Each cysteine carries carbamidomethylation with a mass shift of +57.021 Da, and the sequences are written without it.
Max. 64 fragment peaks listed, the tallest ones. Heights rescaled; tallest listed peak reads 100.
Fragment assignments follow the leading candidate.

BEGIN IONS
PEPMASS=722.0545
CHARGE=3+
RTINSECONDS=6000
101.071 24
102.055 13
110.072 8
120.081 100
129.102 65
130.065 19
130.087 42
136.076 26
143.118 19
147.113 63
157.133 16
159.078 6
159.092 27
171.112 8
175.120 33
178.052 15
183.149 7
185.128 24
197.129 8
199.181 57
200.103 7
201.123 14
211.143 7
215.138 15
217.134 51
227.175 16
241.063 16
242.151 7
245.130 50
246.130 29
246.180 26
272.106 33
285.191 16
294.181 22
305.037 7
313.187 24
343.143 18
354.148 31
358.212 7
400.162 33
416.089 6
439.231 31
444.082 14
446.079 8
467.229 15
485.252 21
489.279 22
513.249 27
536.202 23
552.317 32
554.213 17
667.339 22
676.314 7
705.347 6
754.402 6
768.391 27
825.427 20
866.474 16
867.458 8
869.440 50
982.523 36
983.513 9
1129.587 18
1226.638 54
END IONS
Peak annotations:
mz,ion
175.120,y(1)
439.231,y(3)
552.317,y(4)
667.339,y(5)
768.391,y(6)
869.440,y(7)
982.523,y(8)
1129.587,y(9)
1226.638,y(10)
825.427,b(9)
129.102,a(1)
200.103,internal AAG
242.151,internal AGL
313.187,internal AAGL
358.212,internal IPF
120.081,imm(F)
136.076,imm(Y)
Best match: (+43.01)-IAAGLPMAGIPFLTTDLTYR
Posterior probability: 0.99
Precursor error: +0.9 ppm | Explained intensity: 37% | Bond coverage: 10 of 19 | Protein match: Transmembrane protein 126A (TMEM126A, Q9H061) | Residues: 65-84 | Taxon: Homo sapiens | Neutral mass: 2163.142 Da

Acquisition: The biological source of the sample is Homo sapiens. Sample conditions: material: colon tissue; method: LC-MS/MS, Q Exactive HF. Cleavage enzyme: trypsin. Fragmentation type: HCD.